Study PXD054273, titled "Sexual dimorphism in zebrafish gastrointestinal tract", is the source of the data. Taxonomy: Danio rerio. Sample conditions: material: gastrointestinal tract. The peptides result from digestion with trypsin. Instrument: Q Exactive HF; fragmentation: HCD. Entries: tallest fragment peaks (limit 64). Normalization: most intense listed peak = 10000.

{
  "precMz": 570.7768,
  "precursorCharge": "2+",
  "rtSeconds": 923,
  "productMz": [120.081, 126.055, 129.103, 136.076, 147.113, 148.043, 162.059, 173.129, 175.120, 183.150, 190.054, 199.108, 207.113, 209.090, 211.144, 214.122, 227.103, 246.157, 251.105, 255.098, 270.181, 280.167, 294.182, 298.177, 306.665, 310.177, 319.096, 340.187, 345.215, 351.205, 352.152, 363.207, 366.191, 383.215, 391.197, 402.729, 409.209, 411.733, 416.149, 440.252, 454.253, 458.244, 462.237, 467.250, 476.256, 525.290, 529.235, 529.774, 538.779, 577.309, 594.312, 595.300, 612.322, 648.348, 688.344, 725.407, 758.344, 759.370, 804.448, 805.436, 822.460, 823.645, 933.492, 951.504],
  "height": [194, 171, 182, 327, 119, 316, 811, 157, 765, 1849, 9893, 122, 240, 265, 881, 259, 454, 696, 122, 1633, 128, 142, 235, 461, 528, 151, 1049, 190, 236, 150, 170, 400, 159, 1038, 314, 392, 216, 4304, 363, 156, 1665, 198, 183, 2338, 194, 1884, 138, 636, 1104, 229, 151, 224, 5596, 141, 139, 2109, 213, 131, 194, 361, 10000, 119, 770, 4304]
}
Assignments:
162.059	a_1
175.120	y_1
183.150	int PL-CO
190.054	b_1
199.108	int EP-CO
209.090	int EP-H2O
211.144	int PL
227.103	int EP
246.157	y_2
255.098	b_2-CH4SO
280.167	int PLS-H2O
298.177	int PLS
306.665	y_6++
319.096	b_2
340.187	int EPL
352.152	b_3-CH4SO
363.207	y_7++
366.191	y_3-NH3
383.215	y_3
402.729	y_8-H2O++
411.733	y_8++
416.149	b_3
440.252	int PLSAA
454.253	y_4
467.250	y_9-H2O++
476.256	y_9++
525.290	y_5
529.235	b_4
538.779	precursor-CH4SO++
577.309	int PLSAAH
594.312	y_6-H2O
595.300	y_6-NH3
612.322	y_6
725.407	y_7
758.344	b_7
804.448	y_8-H2O
805.436	y_8-NH3
822.460	y_8
933.492	y_9-H2O
951.504	y_9
Suggested sequence: (ac)-M(ox)EPLSAAHAR
Match confidence: 99%
Formula: C47H77N15O16S; Mass error: -0.3 ppm; Bonds covered: 9 of 9; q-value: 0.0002; From protein: Serpin B6 (serpinb1l3, Q7T309); Location: 1-10; Organism: Danio rerio